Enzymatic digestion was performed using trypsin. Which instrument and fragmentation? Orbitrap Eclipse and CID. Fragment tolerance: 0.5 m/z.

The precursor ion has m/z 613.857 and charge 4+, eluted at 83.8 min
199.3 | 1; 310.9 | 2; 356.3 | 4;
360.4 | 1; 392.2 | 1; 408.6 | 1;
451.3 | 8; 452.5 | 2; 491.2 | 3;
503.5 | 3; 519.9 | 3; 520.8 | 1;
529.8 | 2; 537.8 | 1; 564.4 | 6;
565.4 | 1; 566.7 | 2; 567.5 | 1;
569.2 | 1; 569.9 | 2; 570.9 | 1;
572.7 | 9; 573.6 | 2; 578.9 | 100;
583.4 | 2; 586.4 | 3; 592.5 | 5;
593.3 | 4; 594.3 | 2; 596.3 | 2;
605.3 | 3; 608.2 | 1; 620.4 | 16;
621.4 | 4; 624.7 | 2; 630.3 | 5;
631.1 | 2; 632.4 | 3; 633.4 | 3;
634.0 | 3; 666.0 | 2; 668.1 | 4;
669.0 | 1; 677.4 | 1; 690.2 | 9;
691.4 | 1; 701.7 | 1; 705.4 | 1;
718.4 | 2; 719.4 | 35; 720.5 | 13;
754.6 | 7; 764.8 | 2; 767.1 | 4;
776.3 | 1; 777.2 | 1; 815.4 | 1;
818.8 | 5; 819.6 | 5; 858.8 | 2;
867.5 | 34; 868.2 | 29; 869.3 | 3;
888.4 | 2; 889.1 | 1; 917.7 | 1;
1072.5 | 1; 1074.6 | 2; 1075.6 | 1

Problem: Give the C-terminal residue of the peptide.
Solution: The residue is lysine (K).

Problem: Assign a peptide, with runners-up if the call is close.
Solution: (tmtpro)-SVEVPEELQVHSHLLK(tmtpro)
ID confidence: 99%
Other contenders: none

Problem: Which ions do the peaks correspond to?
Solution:
451.3: y1
491.2: b2
519.9: y6++
564.4: y2
565.4: y2 iso1
572.7: y12-H2O+++
578.9: y12+++
620.4: b3
621.4: b3 iso1
633.4: y8++
690.2: y9++
719.4: b4
720.5: b4 iso1
754.6: y10++
867.5: y12++
888.4: b13++